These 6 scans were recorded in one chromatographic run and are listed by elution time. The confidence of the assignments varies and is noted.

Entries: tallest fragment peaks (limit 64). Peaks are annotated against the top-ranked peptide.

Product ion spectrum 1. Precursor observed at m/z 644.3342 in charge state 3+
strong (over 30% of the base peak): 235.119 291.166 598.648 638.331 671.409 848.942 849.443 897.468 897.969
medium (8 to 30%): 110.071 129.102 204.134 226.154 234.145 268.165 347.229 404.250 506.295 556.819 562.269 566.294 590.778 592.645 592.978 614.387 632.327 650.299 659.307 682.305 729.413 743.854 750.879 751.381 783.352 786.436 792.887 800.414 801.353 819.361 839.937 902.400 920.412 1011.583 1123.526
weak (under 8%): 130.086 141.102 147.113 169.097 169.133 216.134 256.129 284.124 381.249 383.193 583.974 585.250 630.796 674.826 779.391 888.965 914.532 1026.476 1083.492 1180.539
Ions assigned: 147.113 is y1+ +K | 234.145 is y2+ +S | 347.229 is y3+ +I | 614.387 is y6+ +PAV | 729.413 is y7+ +D | 914.532 is y8+ +K(cam) | 1011.583 is y9+ +P | 506.295 is y9++ | 556.819 is y10++ +T | 750.879 is y14++ | 800.414 is y15++ +V | 848.942 is y16++ +P | 566.294 is y16+++ | 897.468 is y17++ +P | 598.648 is y17+++ | 235.119 is b2+ +HP | 819.361 is b8+ | 920.412 is b9+ +T | 659.307 is b12++ +PK(cam)D | 792.887 is b15++ +PAV | 129.102 is y1-H2O+ | 130.086 is y1-NH3+ | 216.134 is y2-H2O+ | 839.937 is y16-H2O++ | 801.353 is b8-H2O+ | 902.400 is b9-H2O+ | 650.299 is b12-H2O++ | 638.331 is p-H2O+++ | 141.102 is int(PA-CO) | 169.097 is int(PA) | 268.165 is int(PAV) | 284.124 is int(DPA) | 381.249 is int(PAVI) | 383.193 is int(DPAV) | 585.250 is int(PVESGD) | 110.071 is imm. H | 751.381 is y14++ isotope | 849.443 is y16++ isotope | 897.969 is y17++ isotope
Possible identities:
1. HPPVESGDTPK(cam)DPAVISK, low, 40%
2. HPPVESGDTPKD(cam)PAVISK, very low, 30%
The doubt is over which residue is modified.
Observed mass: 1929.981 Da

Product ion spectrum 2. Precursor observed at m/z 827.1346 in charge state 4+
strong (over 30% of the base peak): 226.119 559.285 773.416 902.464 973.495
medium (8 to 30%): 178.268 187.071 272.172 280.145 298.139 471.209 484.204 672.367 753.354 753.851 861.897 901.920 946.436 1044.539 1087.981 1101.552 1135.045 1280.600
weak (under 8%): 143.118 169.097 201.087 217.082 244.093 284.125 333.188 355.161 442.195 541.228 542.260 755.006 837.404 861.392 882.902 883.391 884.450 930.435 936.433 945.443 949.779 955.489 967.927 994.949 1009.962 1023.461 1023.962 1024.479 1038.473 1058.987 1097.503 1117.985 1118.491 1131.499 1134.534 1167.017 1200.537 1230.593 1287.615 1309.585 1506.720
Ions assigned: none
Possible identities: none found
Observed mass: 3304.509 Da

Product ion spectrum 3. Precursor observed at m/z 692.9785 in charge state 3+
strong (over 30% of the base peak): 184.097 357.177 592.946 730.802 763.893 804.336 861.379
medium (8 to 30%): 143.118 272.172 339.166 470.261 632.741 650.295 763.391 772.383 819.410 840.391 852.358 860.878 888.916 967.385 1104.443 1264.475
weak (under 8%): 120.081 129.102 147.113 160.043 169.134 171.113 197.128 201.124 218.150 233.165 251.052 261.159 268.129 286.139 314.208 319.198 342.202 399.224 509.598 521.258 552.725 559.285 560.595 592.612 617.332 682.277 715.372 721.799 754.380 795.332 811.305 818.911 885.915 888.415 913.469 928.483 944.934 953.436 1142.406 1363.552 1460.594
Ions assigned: 147.113 is y1+ +K | 218.150 is y2+ +A | 319.198 is y3+ +T | 521.258 is y5+ +SD | 650.295 is y6+ +E | 852.358 is y8+ +SD | 967.385 is y9+ +D | 1104.443 is y10+ +H | 552.725 is y10++ | 1264.475 is y11+ +C(cam) | 632.741 is y11++ | 1363.552 is y12+ +V | 682.277 is y12++ | 1460.594 is y13+ +P | 730.802 is y13++ | 804.336 is y14++ +F | 860.878 is y15++ +L | 357.177 is b3+ +AGK(succ) | 470.261 is b4+ +L | 617.332 is b5+ +F | 129.102 is y1-H2O+ | 201.124 is y2-NH3+ | 721.799 is y13-H2O++ | 795.332 is y14-H2O++ | 339.166 is b3-H2O+ | 169.134 is int(PV-CO) | 197.128 is int(PV) | 233.165 is int(LF-CO) | 261.159 is int(LF) | 286.139 is int(GK(succ)) | 314.208 is int(K(succ)L-CO) | 342.202 is int(K(succ)L) | 399.224 is int(GK(succ)L) | 120.081 is imm. F | 861.379 is y15++ isotope
Possible identities:
1. AGK(succ)LFPVC(cam)HDSDESDTAK, fairly high, 90%
Chemical formula: C87H133N23O34S | Observed mass: 2075.914 Da

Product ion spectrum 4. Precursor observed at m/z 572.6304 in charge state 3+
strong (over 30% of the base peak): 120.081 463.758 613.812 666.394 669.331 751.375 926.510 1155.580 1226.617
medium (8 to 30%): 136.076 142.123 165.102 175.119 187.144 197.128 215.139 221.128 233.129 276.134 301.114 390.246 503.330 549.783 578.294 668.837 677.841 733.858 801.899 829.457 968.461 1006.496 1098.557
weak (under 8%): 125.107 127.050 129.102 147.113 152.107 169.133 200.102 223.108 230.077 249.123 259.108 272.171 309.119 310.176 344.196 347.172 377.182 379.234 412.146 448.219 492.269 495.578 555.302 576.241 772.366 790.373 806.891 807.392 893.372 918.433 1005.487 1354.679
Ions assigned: 175.119 is y1+ +R | 390.246 is y3+ +SK | 503.330 is y4+ +I | 666.394 is y5+ +Y | 829.457 is y6+ +Y | 926.510 is y7+ +P | 463.758 is y7++ | 1098.557 is y8+ +D(cam) | 549.783 is y8++ | 1155.580 is y9+ +G | 578.294 is y9++ | 1226.617 is y10+ +A | 613.812 is y10++ | 1354.679 is y11+ +Q | 677.841 is y11++ | 751.375 is y12++ +F | 801.899 is y13++ +T | 215.139 is b2+ +LT | 790.373 is b7+ | 668.837 is y11-H2O++ | 669.331 is y11-NH3++ | 197.128 is b2-H2O+ | 344.196 is b3-H2O+ | 772.366 is b7-H2O+ | 187.144 is a2+ | 200.102 is int(QA) | 221.128 is int(TF-CO) | 230.077 is int(GD(cam)) | 249.123 is int(TF) | 276.134 is int(FQ) | 301.114 is int(AGD(cam)) | 347.172 is int(FQA) | 377.182 is int(TFQ) | 448.219 is int(TFQA) | 120.081 is imm. F | 136.076 is imm. Y
Possible identities:
1. LTFQAGD(cam)PYYISKR, fairly high, 90%
Chemical formula: C79H118N20O23 | Observed mass: 1714.869 Da

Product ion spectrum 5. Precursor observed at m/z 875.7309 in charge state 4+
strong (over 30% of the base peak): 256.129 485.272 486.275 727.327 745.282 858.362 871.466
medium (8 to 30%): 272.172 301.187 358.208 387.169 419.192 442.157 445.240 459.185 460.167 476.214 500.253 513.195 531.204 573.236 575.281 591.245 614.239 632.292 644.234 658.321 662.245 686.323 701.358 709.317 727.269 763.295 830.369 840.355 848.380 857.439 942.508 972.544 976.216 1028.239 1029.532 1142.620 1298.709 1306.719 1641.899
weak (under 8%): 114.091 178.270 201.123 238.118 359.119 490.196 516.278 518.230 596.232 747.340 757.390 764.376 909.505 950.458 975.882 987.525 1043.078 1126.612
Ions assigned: 358.208 is y3+ +PNK | 445.240 is y4+ +S | 516.278 is y5+ +A | 701.358 is y7+ +NA | 871.466 is y9+ +GI | 942.508 is y10+ +A | 1029.532 is y11+ +S | 1142.620 is y12+ +L | 1298.709 is y14+ +GV | 1641.899 is y17+ +PFV | 1306.719 is y26++ | 975.882 is y29+++ +TVL | 256.129 is b2+ +(ac)-VN | 419.192 is b3+ +Y | 476.214 is b4+ +G | 575.281 is b5+ +V | 238.118 is b2-H2O+ | 459.185 is b4-NH3+ | 658.321 is b6-H2O+ | 757.390 is b7-H2O+ | 857.439 is b16-NH3++ | 114.091 is a1+ | 976.216 is y29+++ isotope
Possible identities:
1. (ac)-VNYGVTVLPTFKGQPSKPFVGVLSAGINAASPNK, low, 40%
Observed mass: 3498.894 Da

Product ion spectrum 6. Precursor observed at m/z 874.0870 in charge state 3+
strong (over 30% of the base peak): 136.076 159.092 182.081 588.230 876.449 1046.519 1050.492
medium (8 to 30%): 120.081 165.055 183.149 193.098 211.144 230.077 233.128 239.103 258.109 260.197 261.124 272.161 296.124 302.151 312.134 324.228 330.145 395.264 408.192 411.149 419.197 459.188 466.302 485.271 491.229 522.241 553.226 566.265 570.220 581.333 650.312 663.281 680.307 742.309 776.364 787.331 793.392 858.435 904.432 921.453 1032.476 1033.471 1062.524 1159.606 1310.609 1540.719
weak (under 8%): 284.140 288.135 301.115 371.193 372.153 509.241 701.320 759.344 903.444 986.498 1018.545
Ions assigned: 182.081 is y1+ +Y | 239.103 is y2+ +G | 296.124 is y3+ +G | 411.149 is y4+ +D | 553.226 is y6+ +AA | 876.449 is y9+ +PLI | 1062.524 is y10+ +W | 272.161 is b3+ +SAL | 419.197 is b4+ +M(ox) | 566.265 is b5+ +F | 680.307 is b6+ +N | 793.392 is b7+ +L | 921.453 is b8+ +Q | 1050.492 is b9+ +E | 1310.609 is b11+ +PY | 858.435 is y9-H2O+ | 663.281 is b6-NH3+ | 776.364 is b7-NH3+ | 903.444 is b8-H2O+ | 904.432 is b8-NH3+ | 986.498 is b9-CH4SO+ | 1032.476 is b9-H2O+ | 1033.471 is b9-NH3+ | 1540.719 is b13-H2O+ | 183.149 is int(PL-CO) | 211.144 is int(PL) | 230.077 is int(DGG) | 233.128 is int(PY-CO) | 258.109 is int(QE) | 261.124 is int(PY) | 284.140 is int(WP) | 288.135 is int(TW) | 301.115 is int(ADGG) | 324.228 is int(PLI) | 371.193 is int(LQE) | 395.264 is int(PLIA) | 408.192 is int(PYF) | 466.302 is int(PLIAA) | 509.241 is int(PYFT) | 522.241 is int(LM(ox)FN) | 581.333 is int(PLIAAD) | 120.081 is imm. F | 136.076 is imm. Y | 159.092 is imm. W
Possible identities:
1. SALM(ox)FNLQEPYFTWPLIAADGGY, high, 99%
Chemical formula: C124H174N26O35S | Observed mass: 2619.239 Da

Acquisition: Sample origin: Homo sapiens. Conditions of this sample: material: recombinant DNMT3A1 (1-427) in complex with H3Kc36me2 nucleosomes; treatment: EDC/sulfo-NHS cross-linking; extract: gel bands above DNMT3A1 1-427, tryptic digest. The sample was digested using trypsin. Measured on Orbitrap Fusion Lumos.